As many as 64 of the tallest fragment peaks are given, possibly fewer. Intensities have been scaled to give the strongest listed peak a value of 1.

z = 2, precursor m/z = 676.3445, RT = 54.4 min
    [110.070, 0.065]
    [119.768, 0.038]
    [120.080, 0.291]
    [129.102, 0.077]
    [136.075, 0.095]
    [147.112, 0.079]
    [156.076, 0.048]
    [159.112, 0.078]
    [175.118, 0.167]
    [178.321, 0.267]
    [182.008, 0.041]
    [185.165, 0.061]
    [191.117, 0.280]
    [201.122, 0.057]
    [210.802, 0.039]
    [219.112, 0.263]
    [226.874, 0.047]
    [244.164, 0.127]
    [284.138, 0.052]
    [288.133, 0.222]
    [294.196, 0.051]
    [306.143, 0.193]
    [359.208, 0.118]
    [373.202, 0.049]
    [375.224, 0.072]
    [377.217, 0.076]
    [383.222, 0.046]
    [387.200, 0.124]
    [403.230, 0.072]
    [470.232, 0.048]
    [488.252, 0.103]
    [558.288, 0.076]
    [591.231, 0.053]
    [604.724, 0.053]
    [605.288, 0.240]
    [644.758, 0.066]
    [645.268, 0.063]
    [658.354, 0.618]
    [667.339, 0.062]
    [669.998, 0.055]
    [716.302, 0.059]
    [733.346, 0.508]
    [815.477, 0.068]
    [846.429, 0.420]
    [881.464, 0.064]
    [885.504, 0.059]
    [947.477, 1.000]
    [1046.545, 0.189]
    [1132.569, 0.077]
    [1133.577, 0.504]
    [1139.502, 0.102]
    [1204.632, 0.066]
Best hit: FASVTIQSDLDR
Confidence: 0.99
Formula: C58H94N16O21 | Calculated mass: 1350.6779 Da | Measured neutral mass: 1350.674 Da
Ion assignments:
m/z 947.477: y8
m/z 733.346: y6
m/z 1133.577: y10
m/z 846.429: y7
m/z 120.080: immonium F
m/z 191.117: a2
m/z 219.112: b2
m/z 605.288: y5
m/z 288.133: b3-H2O
m/z 306.143: b3
m/z 1046.545: y9
m/z 175.118: y1
m/z 387.200: b4-H2O
m/z 488.252: b5-H2O
m/z 558.288: y10-H2O++
m/z 403.230: y3
m/z 667.339: p-H2O++
m/z 201.122: int(VT)

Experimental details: Organisms in this study: Yarrowia lipolytica and Rhodotorula toruloides. Experimental condition: strain: IFO0880; material: cells; method: label-free data-dependent acquisition, Orbitrap Fusion Lumos. Proteolysis: trypsin. Precursor fragmentation: HCD.